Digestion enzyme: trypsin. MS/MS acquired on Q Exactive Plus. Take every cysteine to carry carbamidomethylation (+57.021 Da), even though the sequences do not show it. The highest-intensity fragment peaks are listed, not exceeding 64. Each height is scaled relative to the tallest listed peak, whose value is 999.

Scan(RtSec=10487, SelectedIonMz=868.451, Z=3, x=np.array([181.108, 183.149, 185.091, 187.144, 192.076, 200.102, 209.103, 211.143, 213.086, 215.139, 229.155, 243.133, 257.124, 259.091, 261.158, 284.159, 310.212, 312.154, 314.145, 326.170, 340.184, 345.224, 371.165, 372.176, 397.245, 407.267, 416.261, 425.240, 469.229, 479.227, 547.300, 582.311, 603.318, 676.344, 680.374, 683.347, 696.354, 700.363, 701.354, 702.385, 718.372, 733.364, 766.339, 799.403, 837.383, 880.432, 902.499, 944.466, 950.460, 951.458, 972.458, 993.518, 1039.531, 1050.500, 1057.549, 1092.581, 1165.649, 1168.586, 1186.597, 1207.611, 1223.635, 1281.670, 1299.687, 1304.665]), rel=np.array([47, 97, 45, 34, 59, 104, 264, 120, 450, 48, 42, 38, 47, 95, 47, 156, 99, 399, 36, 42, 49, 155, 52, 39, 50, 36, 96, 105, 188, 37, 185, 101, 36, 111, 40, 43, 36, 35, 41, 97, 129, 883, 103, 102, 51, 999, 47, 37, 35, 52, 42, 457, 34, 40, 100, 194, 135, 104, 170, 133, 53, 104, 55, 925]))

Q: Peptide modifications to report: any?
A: The answer is no.

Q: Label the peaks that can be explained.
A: 183.149: int(PL-CO); 185.091: int(PD-CO); 187.144: a2; 211.143: int(PL); 213.086: int(PD); 215.139: b2; 243.133: int(LE); 259.091: int(EE); 261.158: int(LF); 310.212: b3-H2O; 312.154: int(PDV); 326.170: int(LPD); 340.184: int(PLE); 345.224: y3; 372.176: int(LEE); 416.261: y4; 425.240: int(LPDV); 469.229: int(PLEE); 547.300: y5; 582.311: int(PLEEL); 676.344: y6; 700.363: b6-H2O; 701.354: b6-NH3; 718.372: b6; 733.364: y7; 880.432: y8; 993.518: y9; 1057.549: b9; 1092.581: y10; 1168.586: b10-H2O; 1186.597: b10; 1207.611: y11; 1281.670: b11-H2O; 1299.687: b11; 1304.665: y12

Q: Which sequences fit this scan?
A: LTLFENPLEELPDVLFGEMAGLR (prob. 99%)

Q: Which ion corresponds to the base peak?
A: m/z: 880.432 | Ion: y8 | Description: the last 8 residues (FGEMAGLR), charge 1+

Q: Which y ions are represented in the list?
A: y3, y4, y5, y6, y7, y8, y9, y10, y11 and y12.

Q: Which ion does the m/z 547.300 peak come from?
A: The peak at m/z 547.300 is assigned to y5, which represents the last 5 residues (MAGLR), charge 1+.